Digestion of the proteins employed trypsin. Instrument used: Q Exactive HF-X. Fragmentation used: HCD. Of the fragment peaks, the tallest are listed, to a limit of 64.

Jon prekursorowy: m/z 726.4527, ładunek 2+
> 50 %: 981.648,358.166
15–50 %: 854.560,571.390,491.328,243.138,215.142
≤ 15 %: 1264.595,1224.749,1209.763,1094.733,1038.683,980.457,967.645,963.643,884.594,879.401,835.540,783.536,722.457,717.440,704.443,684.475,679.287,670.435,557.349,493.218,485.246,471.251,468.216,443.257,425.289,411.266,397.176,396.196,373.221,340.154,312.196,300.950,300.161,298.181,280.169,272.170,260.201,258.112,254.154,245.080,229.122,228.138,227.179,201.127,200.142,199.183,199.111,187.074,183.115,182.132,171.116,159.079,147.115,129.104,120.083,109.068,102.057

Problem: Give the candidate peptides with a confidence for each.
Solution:
1. LEDLPTVLPTLLK: 99%

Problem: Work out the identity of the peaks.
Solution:
y1 147.12
y2 260.20
y5 571.39
y6 684.48
y8 884.59
y9 981.65
y9^2 491.33
y10 1094.73
y11 1209.76
b2 243.14
b3 358.17
b4 471.25
y1-18 129.10
y9-18 963.64
b3-18 340.15
a2 215.14
a4 443.26
p-18^2 717.44
internal-PT-28 171.12
internal-TV-18 183.12
internal-PT 199.11
internal-LL-28 199.18
internal-TV 201.13
internal-LL 227.18
internal-DL 229.12
internal-ED 245.08
internal-PTV-18 280.17
internal-PTV 298.18
internal-LPT 312.20
internal-LPTV 411.27
imm(E) 102.06
Probable co-eluting peptide: QVGEAIAILALTPR, 2+, precursor 726.44. Ions: b2 228.14, y3 373.22, y5 557.35, y6 670.44, y8 854.56, y9 967.65, y10 1038.68, y12 1224.75